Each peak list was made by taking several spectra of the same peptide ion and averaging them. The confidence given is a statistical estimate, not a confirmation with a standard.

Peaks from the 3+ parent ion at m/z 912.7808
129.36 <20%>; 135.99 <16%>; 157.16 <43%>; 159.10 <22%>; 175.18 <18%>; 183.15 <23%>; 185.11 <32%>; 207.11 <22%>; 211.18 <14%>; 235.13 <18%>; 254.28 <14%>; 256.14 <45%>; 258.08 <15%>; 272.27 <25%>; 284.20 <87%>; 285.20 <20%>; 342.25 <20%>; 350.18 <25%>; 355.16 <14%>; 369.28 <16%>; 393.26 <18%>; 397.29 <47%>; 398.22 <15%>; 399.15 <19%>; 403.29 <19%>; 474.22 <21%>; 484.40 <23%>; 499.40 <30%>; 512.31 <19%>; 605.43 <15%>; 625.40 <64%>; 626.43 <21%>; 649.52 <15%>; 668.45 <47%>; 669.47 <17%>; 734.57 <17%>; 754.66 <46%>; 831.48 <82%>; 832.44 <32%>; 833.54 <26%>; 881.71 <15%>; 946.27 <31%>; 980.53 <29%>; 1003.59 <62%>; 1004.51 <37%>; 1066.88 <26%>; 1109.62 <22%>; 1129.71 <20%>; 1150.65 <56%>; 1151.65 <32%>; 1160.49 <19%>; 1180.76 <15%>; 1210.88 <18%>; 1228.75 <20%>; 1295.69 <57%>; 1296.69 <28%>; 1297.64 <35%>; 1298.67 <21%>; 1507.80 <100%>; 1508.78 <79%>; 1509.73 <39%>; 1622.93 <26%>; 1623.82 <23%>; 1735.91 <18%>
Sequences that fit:
1. ALSFDAPWILDPLFFGDYPHQMR: very strong
Modified residues: none
Elemental formula: C131H182N30O33S
Calculated mass: 2735.3206 Da
Intensity explained: 50%
Order not fixed by the main ion series: A1-L2, F4-A6, P7-I9, P12-L13, P19-M22
Assignments: 135.99 imm(Y) | 157.16 a2 or y1-H2O | 159.10 imm(W) | 175.18 y1 | 185.11 b2 | 254.28 b3-H2O | 272.27 b3 | 605.43 b6 | 649.52 y10²⁺ | 668.45 y5 | 669.47 y5+i | 754.66 y12²⁺ | 831.48 y6 | 832.44 y6+i | 946.27 y7 | 1003.59 y8 | 1004.51 y8+i | 1066.88 y17²⁺ | 1150.65 y9 | 1151.65 y9+i | 1297.64 y10 | 1298.67 y10+i | 1507.80 y12 | 1508.78 y12+i | 1622.93 y13 | 1623.82 y13+i | 1735.91 y14

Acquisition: Material from Zea mays was analysed. Precursors were fragmented using HCD. Fragment m/z values are accurate only to about 0.5.